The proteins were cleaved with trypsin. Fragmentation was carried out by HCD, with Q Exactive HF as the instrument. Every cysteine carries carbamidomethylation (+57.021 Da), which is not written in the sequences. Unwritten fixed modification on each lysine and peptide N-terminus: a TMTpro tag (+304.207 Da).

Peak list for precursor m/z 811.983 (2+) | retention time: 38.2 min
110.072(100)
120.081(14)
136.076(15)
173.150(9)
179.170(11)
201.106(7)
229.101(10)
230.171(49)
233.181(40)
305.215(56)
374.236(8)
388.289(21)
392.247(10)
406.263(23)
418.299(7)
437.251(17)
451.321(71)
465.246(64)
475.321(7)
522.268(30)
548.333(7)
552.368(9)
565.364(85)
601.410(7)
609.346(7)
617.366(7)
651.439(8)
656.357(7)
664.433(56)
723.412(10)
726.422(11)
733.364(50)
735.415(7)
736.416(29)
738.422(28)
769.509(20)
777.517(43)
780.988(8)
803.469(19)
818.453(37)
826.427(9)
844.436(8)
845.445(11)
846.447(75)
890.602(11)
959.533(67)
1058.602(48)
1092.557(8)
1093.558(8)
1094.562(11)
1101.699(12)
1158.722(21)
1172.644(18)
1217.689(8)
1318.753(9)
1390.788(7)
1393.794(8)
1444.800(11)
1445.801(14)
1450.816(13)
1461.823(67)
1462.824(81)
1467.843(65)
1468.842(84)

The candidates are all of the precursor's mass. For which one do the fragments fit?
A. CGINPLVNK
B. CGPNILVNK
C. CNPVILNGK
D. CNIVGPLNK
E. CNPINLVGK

Pick B, CGPNILVNK.

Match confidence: 0.99
Explained peaks: 565.364 [y2], 846.447 [b5], 451.321 [y1], 959.533 [b6], 465.246 [b1], 305.215 [whole tag], 664.433 [y3], 733.364 [b4], 1058.602 [b7], 777.517 [y4], 818.453 [a5], 522.268 [b2], 1158.722 [y8], 803.469 [parent-NH3^2], 1172.644 [b8], 437.251 [a1], 1101.699 [y7], 890.602 [y5], 548.333 [y2-NH3]